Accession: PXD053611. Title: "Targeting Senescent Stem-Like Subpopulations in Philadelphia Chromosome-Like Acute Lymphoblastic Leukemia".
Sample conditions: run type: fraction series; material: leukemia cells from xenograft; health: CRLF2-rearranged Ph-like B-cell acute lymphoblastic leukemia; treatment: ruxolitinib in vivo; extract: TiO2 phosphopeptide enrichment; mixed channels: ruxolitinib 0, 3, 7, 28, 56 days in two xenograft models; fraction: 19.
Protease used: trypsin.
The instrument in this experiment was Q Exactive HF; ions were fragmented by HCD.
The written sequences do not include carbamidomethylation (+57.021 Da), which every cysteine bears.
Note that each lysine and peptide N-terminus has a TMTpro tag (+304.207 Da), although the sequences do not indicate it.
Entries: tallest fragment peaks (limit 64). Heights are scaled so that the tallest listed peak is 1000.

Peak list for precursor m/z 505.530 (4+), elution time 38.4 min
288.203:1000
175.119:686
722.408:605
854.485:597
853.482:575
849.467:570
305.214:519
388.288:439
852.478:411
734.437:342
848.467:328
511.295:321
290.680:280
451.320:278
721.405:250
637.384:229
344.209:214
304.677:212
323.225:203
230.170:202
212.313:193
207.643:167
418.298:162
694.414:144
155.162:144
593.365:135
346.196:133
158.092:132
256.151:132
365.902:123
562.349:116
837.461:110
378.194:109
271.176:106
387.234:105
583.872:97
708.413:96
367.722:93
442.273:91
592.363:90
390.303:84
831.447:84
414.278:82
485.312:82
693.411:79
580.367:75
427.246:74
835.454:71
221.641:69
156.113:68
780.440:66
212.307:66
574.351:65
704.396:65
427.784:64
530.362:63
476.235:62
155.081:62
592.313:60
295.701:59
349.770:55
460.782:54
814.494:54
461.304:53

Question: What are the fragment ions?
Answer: 451.32 is y(1)+ +K; 580.37 is y(2)+ +E; 637.38 is y(3)+ +G; 734.44 is y(4)+ +P; 367.72 is y(4)++; 583.87 is y(5)++ +K; 442.27 is b(1)+ +H; 221.64 is b(1)++; 562.35 is y(2)-H2O+; 511.30 is b(2)-H3PO4+; 256.15 is b(2)-H3PO4++; 304.68 is b(3)-H3PO4++; 378.19 is b(4)-H3PO4++; 414.28 is a(1)+; 305.21 is intact tag

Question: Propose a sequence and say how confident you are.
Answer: HS(+79.97)PM(+15.99)KPGEK (very strong, 99%)

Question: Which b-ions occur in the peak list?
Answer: b1.

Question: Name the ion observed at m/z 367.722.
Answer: The signal at m/z 367.722 is annotated y(4)++: the last 4 residues (PGEK), charge 2+.

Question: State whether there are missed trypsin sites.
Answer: None were missed.